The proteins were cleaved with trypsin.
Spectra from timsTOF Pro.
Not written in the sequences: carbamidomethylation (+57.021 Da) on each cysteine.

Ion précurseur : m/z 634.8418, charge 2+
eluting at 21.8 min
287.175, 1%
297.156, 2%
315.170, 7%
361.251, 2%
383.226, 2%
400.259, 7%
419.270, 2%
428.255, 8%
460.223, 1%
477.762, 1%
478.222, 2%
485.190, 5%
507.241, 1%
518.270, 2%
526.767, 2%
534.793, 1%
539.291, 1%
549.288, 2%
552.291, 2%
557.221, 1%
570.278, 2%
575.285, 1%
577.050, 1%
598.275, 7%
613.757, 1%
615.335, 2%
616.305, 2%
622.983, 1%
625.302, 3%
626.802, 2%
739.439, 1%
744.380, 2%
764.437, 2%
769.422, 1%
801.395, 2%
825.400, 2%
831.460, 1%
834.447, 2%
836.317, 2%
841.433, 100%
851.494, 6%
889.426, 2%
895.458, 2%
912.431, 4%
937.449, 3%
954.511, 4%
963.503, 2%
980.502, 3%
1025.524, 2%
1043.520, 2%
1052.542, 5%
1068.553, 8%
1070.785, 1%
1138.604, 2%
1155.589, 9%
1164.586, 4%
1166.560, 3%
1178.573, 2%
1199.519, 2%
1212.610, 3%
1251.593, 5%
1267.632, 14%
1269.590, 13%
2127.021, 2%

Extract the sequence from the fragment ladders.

The precursor at m/z 634.8418 with charge 2+ has a neutral mass of 1267.669 Da.

Series: y; read from: C-terminus; start: water plus a proton (19.018):
y(n) 615.335: +596.317 = a gap, not read here
y(n) 744.380: +129.045 = E
y(n) 841.433: +97.053 = P
y(n) 954.511: +113.078 = L/I
y(n) 1068.553: +114.042 = N
y(n) 1155.589: +87.036 = S
Remaining mass between the last y ion and MH+: 113.09 = L/I

The b ions, taken from the N-terminus, build up from a proton (1.007):
b(n) 315.170: +314.163 = a gap (could be K + W, in either order)
b(n) 428.255: +113.085 = L/I
b(n) 912.431: +484.176 = a gap, not read here
b(n) 1025.524: +113.093 = L/I
From the final b ion to the full peptide (MH+, water subtracted): 225.14 = a gap (could be K + P, in either order)

From b 912.431, y 615.335 and the neutral mass: 258.08 = possibly E + E

The steps fix LSNLPE<258.08>L<225.14>, where a mass stands for residues that they leave open. Any L could be I.

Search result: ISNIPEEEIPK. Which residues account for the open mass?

258.08: EE, 258.085 by calculation
225.14: PK, 225.148 by calculation
Total: 1267.666 Da calculated, 1267.669 Da from the precursor.

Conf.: very strong, 99%
Assignments:
mz,ion
287.18,a3
297.16,b3-18
315.17,b3
400.26,a4
428.26,b4
477.76,y8^2
485.19,internal PEEE
598.28,internal PEEEI
615.34,y5
744.38,y6
841.43,y7
912.43,b8
954.51,y8
1025.52,b9
1068.55,y9
1155.59,y10